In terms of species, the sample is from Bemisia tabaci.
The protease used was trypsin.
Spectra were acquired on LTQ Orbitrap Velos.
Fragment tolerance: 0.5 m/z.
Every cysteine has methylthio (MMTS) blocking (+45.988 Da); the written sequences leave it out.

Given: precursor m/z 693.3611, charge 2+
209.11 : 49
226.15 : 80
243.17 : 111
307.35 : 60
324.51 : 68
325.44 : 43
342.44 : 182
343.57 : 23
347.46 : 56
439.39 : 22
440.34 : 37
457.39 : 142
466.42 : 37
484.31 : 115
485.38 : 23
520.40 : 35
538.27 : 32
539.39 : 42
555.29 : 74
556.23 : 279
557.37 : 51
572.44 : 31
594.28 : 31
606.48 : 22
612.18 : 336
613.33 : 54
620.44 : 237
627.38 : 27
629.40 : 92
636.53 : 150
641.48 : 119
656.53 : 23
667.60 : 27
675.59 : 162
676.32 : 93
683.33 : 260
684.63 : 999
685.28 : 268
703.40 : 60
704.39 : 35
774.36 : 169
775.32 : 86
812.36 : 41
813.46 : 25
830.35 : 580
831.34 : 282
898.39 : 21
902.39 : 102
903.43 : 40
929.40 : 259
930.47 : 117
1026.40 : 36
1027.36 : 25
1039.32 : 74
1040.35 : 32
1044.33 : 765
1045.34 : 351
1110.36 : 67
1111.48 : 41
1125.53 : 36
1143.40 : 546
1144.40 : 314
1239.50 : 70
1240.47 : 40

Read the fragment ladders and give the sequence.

At charge 2+, a precursor m/z of 693.3611 gives a neutral mass of 1384.708 Da.

y ladder, read from the C-terminal end, beginning with water plus a proton (19.018):
y ion 484.31: +465.29 = a gap of unknown composition
y ion 555.29: +70.98 = A
y ion 612.18: +56.89 = G
y ion 683.33: +71.15 = A
y ion 830.35: +147.02 = F
y ion 929.40: +99.05 = V
y ion 1044.33: +114.93 = D
y ion 1143.40: +99.07 = V
What remains between the final y ion and the whole peptide (MH+)? 242.31 = a gap that fits E + L/I, or K/Q + N (order open)

From the N-terminus, the b series, with one proton (1.007) as its origin:
b2 243.17: +242.16 = a gap that fits E + L/I, or K/Q + N (order open)
b4 457.39: +214.22 = a gap that fits D + V, or L/I + T (order open)
b5 556.23: +98.84 = V
b6 703.40: +147.17 = F
b7 774.36: +70.96 = A
b ion 902.39: +128.03 = a gap that fits K/Q, or A + G (order open)
b ion 1039.32: +136.93 = H
b ion 1110.36: +71.04 = A
b ion 1239.50: +129.14 = E
From the last b ion to the whole peptide (MH+ - H2O): 128.20 = K/Q

From these steps alone: [242.16 Da]VDVFAGAHAE(K/Q).

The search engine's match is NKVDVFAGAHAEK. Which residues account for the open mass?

Gap 242.16 -> NK (242.138)
The whole peptide comes to 1384.710 Da, against 1384.708 measured.

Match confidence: secure, 99%
Assigned peaks:
m/z 484.31: y4
m/z 555.29: y5
m/z 612.18: y6
m/z 683.33: y7
m/z 830.35: y8
m/z 929.40: y9
m/z 1044.33: y10
m/z 1143.40: y11
m/z 572.44: y11 2+
m/z 636.53: y12 2+
m/z 243.17: b2
m/z 457.39: b4
m/z 556.23: b5
m/z 703.40: b6
m/z 774.36: b7
m/z 902.39: b9
m/z 1039.32: b10
m/z 1110.36: b11
m/z 1239.50: b12
m/z 620.44: b12 2+
m/z 594.28: y6-H2O
m/z 812.36: y8-H2O
m/z 1026.40: y10-H2O
m/z 1125.53: y11-H2O
m/z 226.15: b2-NH3
m/z 440.34: b4-NH3
m/z 539.39: b5-NH3
m/z 685.28: b6-H2O
m/z 342.44: y7 2+ or b3
m/z 684.63: precursor-H2O 2+
m/z 485.38: y4 isotope
m/z 557.37: b5 isotope
m/z 613.33: y6 isotope
m/z 704.39: b6 isotope
m/z 775.32: b7 isotope
m/z 903.43: b9 isotope
m/z 930.47: y9 isotope
m/z 1040.35: b10 isotope
m/z 1045.34: y10 isotope
m/z 1111.48: b11 isotope
m/z 1144.40: y11 isotope
m/z 1240.47: b12 isotope